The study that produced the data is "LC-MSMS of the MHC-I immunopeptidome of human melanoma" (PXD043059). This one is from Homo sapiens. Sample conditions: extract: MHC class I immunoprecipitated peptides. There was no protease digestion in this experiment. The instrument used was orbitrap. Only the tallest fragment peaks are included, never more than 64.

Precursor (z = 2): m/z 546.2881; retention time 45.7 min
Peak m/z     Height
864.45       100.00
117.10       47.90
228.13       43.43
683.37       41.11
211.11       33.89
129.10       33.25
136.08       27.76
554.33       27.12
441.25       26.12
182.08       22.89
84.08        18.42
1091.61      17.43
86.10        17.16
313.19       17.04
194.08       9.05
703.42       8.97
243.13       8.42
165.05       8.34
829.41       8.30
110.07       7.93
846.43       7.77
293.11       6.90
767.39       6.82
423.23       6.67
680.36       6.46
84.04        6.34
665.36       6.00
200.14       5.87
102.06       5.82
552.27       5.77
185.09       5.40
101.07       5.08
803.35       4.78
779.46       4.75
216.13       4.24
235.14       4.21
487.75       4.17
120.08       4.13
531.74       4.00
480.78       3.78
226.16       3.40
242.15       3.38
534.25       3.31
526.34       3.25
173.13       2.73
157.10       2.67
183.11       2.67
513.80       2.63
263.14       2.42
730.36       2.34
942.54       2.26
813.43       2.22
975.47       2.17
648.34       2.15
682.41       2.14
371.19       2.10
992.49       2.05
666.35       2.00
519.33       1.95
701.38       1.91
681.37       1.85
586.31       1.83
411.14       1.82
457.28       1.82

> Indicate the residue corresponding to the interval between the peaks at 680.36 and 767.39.
A difference of 87.03 is observed; it matches serine (S), residue mass 87.03.

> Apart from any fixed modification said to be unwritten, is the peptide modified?
No modification to report.

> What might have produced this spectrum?
VQPSKQLEY
Confidence: 99%

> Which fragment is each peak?
m/z 182.08: y1
m/z 552.27: y4
m/z 680.36: y5
m/z 767.39: y6
m/z 864.45: y7
m/z 228.13: b2
m/z 293.11: y2-H2O
m/z 534.25: y4-H2O
m/z 846.43: y7-H2O
m/z 975.47: y8-NH3
m/z 487.75: y8-H2O++
m/z 211.11: b2-NH3
m/z 200.14: a2
m/z 157.10: int PS-CO
m/z 185.09: int PS
m/z 216.13: int SK
m/z 242.15: int QL
m/z 243.13: int LE
m/z 371.19: int QLE
m/z 441.25: int QPSK
m/z 457.28: int SKQL
m/z 554.33: int PSKQL
m/z 683.37: int PSKQLE
m/z 84.04: E-H2O immonium
m/z 84.08: K-NH3 immonium
m/z 86.10: L/I immonium
m/z 101.07: Q immonium
m/z 102.06: E immonium
m/z 136.08: Y immonium
Apparently also in the isolation window: KPSPPPVKEL/2 at m/z 546.33, with b2 226.16, b3 313.19, y6 682.41, b7 703.42, y7 779.46